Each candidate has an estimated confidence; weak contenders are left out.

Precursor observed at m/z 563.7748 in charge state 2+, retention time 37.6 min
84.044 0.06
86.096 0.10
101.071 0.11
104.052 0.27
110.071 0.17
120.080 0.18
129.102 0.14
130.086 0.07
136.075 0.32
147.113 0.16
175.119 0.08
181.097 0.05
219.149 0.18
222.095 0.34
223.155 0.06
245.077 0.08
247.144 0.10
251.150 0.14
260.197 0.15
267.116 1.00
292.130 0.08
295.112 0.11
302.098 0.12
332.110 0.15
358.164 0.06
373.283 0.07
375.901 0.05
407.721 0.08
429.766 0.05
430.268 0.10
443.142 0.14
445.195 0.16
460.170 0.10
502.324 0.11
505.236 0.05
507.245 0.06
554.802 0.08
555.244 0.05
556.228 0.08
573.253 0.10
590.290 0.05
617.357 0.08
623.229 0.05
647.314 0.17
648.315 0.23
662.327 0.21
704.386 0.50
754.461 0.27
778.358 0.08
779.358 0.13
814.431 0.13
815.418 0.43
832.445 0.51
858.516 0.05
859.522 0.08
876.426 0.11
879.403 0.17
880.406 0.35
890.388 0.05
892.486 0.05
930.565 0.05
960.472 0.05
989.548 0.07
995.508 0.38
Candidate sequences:
* MYQSDEIIK, probability 99%
Modified residues: none; Monoisotopic mass: 1125.5376 Da; Share of listed intensity explained: 55%; Bond coverage: 8 of 8; Order taken from the database: none
Ion assignments: 267.116: a2, 832.445: y7, 704.386: y6, 815.418: y7-17, 995.508: y8, 136.075: immonium Y, 104.052: immonium M, 147.113: y1, 445.195: internal-SDEI, 260.197: y2, 332.110: internal-SDE, 129.102: y1-18, 814.431: y7-18, 502.324: y4, 101.071: immonium Q, 295.112: b2, 460.170: internal-QSDE, 86.096: immonium L/I, 407.721: y7-18^2, 292.130: internal-YQ, 617.357: y5, 245.077: internal-DE, 373.283: y3, 130.086: y1-17, 84.044: immonium E-18, 358.164: internal-DEI

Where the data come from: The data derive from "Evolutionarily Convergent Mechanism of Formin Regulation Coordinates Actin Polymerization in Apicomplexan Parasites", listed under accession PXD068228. Species sampled: Toxoplasma gondii ME49. Recorded for this sample: strain: ME49; extract: in-gel tryptic digest. Digestion enzyme: trypsin. Which instrument? Orbitrap Eclipse.